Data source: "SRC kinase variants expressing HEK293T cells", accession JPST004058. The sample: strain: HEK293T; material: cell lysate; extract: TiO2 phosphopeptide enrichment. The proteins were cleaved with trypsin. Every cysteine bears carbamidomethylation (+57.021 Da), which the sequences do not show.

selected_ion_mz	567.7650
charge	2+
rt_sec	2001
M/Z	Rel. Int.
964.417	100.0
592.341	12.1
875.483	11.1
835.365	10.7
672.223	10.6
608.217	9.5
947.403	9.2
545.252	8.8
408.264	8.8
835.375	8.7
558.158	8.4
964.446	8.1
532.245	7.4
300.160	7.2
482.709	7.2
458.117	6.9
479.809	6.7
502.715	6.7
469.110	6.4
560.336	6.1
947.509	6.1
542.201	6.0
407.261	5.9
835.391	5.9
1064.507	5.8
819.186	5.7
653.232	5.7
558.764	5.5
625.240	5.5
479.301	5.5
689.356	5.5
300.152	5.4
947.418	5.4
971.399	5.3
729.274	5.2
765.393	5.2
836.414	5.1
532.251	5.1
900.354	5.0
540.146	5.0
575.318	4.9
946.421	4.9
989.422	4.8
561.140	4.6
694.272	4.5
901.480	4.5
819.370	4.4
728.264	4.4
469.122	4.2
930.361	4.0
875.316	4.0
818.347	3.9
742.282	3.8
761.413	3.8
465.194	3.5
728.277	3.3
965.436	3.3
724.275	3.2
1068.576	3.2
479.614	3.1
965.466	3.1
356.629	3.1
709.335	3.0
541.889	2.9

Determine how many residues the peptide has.
Its length is 9 residues.

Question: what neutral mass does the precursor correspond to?
1133.515 Da = 2 × (m/z − 1.00728).

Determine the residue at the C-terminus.
Residue: lysine (K).

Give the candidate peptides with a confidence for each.
AVEY[Phospho]NALFK, very high

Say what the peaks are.
300.152: b3; 407.261: y3; 482.709: y7(2+); 532.245: y8(2+); 542.201: int Y[Phospho]NAL; 558.158: int EY[Phospho]NA; 558.764: precursor-H2O(2+); 575.318: y5-NH3; 592.341: y5; 728.264: b6; 818.347: y6-NH3; 835.375: y6; 946.421: y7-H2O; 947.403: y7-NH3; 947.418: y7-H2O isotope; 964.417: y7; 971.399: b8-NH3

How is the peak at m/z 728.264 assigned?
m/z 728.264 is due to b6, that is, the first 6 residues (AVEYNA), charge 1+.

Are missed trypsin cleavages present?
The peptide contains none.

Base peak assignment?
The identity of the m/z 964.417 peak is y7: the last 7 residues (EYNALFK), charge 1+.

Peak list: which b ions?
b3 and b6.